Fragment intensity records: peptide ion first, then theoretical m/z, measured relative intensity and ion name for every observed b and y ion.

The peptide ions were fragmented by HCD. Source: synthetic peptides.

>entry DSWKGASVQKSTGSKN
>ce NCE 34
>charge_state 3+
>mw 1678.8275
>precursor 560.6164
mz  Height  assignment
133.061  1000  y1
203.066  150  b2
261.156  220  y2
348.188  80  y3
361.196  180  y7(2+)
366.669  40  b7(2+)
389.146  80  b3
405.209  190  y4
425.225  80  y8(2+)
474.759  40  y9(2+)
480.233  20  b9(2+)
506.257  230  y5
518.275  70  y10(2+)
553.794  40  y11(2+)
582.304  400  y12(2+)
587.796  60  b11(2+)
593.289  530  y6
645.299  120  b6
646.352  260  y13(2+)
666.831  10  b13(2+)
710.347  50  b14(2+)
721.384  220  y7
732.331  200  b7
739.392  60  y14(2+)
774.394  130  b15(2+)
831.400  120  b8
849.442  70  y8
959.458  80  b9
1087.553  10  b10

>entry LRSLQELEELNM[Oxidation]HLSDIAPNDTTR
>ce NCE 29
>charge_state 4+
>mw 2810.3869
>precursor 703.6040
mz  Height  assignment
175.119  20  y1
299.687  10  b5(2+)
352.172  380  y6(2+)
364.208  30  b6(2+)
377.214  40  y3
387.691  40  y7(2+)
420.751  30  b7(2+)
470.309  20  b4
485.272  20  b8(2+)
492.241  50  y4
549.793  30  b9(2+)
598.367  40  b5
606.284  90  y5
703.337  1000  y6
703.693  40  b18(3+)
727.410  120  b6
774.374  70  y7
800.873  20  y14(2+)
805.404  30  b13(2+)
840.494  50  b7
857.415  20  y15(2+)
861.946  50  b14(2+)
887.458  20  y8
905.462  40  b15(2+)
921.936  30  y16(2+)
962.975  390  b16(2+)
969.536  40  b8
986.457  30  y17(2+)
1002.485  10  y9
1019.517  130  b17(2+)
1055.036  80  b18(2+)
1089.517  20  y10
1098.579  30  b9

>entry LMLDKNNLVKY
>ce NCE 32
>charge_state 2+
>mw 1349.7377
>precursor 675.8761
mz  Height  assignment
182.081  340  y1
245.132  530  b2
310.176  1000  y2
358.216  40  b3
409.245  70  y3
415.215  60  b7(2+)
439.758  30  y7(2+)
471.758  30  b8(2+)
473.243  50  b4
497.272  50  y8(2+)
522.329  30  y4
553.814  120  y9(2+)
601.338  40  b5
619.334  200  y10(2+)
636.372  50  y5
715.381  60  b6
750.414  80  y6
829.424  300  b7
878.509  190  y7
942.508  240  b8
993.536  260  y8
1041.576  200  b9
1106.620  370  y9
1237.661  60  y10

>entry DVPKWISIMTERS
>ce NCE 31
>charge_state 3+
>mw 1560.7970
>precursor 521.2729
mz  Height  assignment
106.050  40  y1
215.103  250  b2
246.624  30  y4(2+)
262.151  60  y2
312.145  120  y5(2+)
368.687  20  y6(2+)
391.194  150  y3
492.241  880  y4
623.282  1000  y5
625.832  60  y10(2+)
626.330  120  b5
674.358  520  y11(2+)
736.366  190  y6
739.414  60  b6
823.398  320  y7
826.446  110  b7
936.482  120  y8
939.530  50  b8
1122.561  240  y9

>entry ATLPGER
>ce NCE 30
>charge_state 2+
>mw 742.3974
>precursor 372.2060
mz  Height  assignment
173.092  90  b2
175.119  100  y1
229.622  270  y4(2+)
286.164  20  y5(2+)
361.183  90  y3
458.236  1000  y4
571.320  180  y5
672.367  30  y6

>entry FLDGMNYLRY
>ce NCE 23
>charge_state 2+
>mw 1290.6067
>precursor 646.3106
mz  Height  assignment
182.081  20  y1
261.160  370  b2
338.182  120  y2
376.187  150  b3
433.208  30  b4
451.266  90  y3
516.234  30  y8(2+)
555.774  170  b9(2+)
564.249  50  b5
572.776  70  y9(2+)
614.330  100  y4
678.292  30  b6
728.373  240  y5
841.355  30  b7
859.413  70  y6
916.435  240  y7
954.439  20  b8
1031.462  1000  y8
1110.540  10  b9
1144.546  60  y9

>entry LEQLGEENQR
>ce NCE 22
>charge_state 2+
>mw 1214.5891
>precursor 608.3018
mz  Height  assignment
175.119  50  y1
243.134  370  b2
303.178  50  y2
366.667  30  y6(2+)
371.193  760  b3
417.220  120  y3
423.209  20  y7(2+)
484.277  320  b4
487.239  850  y8(2+)
541.298  70  b5
546.263  230  y4
551.760  130  y9(2+)
670.341  60  b6
675.306  150  y5
732.327  1000  y6
799.383  30  b7
845.411  400  y7
973.470  250  y8
1041.485  10  b9
1102.512  20  y9

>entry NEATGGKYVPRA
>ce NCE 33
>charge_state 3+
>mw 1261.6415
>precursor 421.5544
mz  Height  assignment
172.108  40  y3(2+)
244.093  110  b2
246.156  30  y2
315.130  30  b3
343.209  1000  y3
367.221  50  y6(2+)
395.732  70  y7(2+)
424.243  350  y8(2+)
442.277  340  y4
474.767  500  y9(2+)
510.285  260  y10(2+)
574.807  60  y11(2+)
605.341  550  y5
733.436  30  y6
790.457  40  y7
847.478  100  y8
948.526  20  y9

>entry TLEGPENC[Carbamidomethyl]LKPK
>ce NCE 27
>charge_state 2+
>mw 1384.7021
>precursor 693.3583
mz  Height  assignment
147.113  130  y1
215.139  700  b2
244.166  780  y2
344.182  150  b3
372.261  180  y3
401.203  40  b4
485.345  30  y4
493.260  280  y8(2+)
521.771  660  y9(2+)
586.292  1000  y10(2+)
642.834  200  y11(2+)
645.375  50  y5
759.418  150  y6
888.461  40  y7
901.372  40  b8
985.514  380  y8
1014.456  40  b9
1042.535  730  y9
1142.551  140  b10
1171.578  680  y10

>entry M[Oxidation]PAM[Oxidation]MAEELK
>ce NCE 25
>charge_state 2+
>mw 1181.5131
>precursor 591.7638
mz  Height  assignment
147.113  590  y1
245.095  600  b2
260.197  930  y2
316.133  340  b3
389.239  220  y3
463.168  130  b4
469.720  210  y8(2+)
518.246  700  y9(2+)
518.282  370  y4
589.319  640  y5
594.208  80  b5
720.360  430  y6
794.288  100  b7
867.395  1000  y7
923.331  540  b8
938.432  720  y8
1035.485  420  y9
1036.415  80  b9

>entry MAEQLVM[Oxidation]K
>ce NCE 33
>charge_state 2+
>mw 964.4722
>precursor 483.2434
mz  Height  assignment
147.113  350  y1
203.085  690  b2
294.148  1000  y2
332.127  170  b3
393.217  540  y3
460.186  80  b4
506.301  390  y4
573.270  50  b5
634.359  290  y5
763.402  530  y6
834.439  650  y7

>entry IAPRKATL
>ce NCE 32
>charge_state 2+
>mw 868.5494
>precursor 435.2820
mz  Height  assignment
132.102  40  y1
185.128  190  b2
233.150  70  y2
304.187  10  y3
319.211  10  b6(2+)
343.221  410  y6(2+)
369.735  50  b7(2+)
378.740  290  y7(2+)
432.282  20  y4
566.377  40  b5
588.383  20  y5
637.414  70  b6
685.436  1000  y6
738.462  50  b7
756.473  360  y7

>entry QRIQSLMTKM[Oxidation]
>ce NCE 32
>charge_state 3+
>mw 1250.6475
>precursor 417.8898
mz  Height  assignment
166.053  835  y1
263.658  129  b4(2+)
285.167  400  b2
294.148  1000  y2
307.174  71  b5(2+)
320.164  47  y5(2+)
395.196  929  y3
398.251  647  b3
526.236  988  y4
526.310  365  b4
562.302  47  y9(2+)
613.342  941  b5
639.320  94  y5
726.426  141  b6

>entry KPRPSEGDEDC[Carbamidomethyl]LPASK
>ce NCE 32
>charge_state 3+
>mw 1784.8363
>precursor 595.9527
mz  Height  assignment
147.113  100  y1
226.155  20  b2
234.145  220  y2
305.182  70  y3
338.178  30  y6(2+)
348.195  40  b6(2+)
376.706  20  b7(2+)
382.256  30  b3
395.692  20  y7(2+)
402.235  750  y4
434.220  190  b8(2+)
498.741  110  b9(2+)
515.319  130  y5
556.254  210  b10(2+)
636.270  200  b11(2+)
675.349  190  y6
692.812  190  b12(2+)
695.383  50  b6
702.801  10  y13(2+)
741.338  30  b13(2+)
752.405  40  b7
776.857  40  b14(2+)
780.852  40  y14(2+)
790.376  180  y7
820.373  200  b15(2+)
829.378  1000  y15(2+)
867.432  90  b8
919.419  100  y8
996.474  40  b9
1034.446  30  y9
1091.467  30  y10
1111.501  40  b10
1271.532  20  b11
1384.616  20  b12
1404.595  10  y13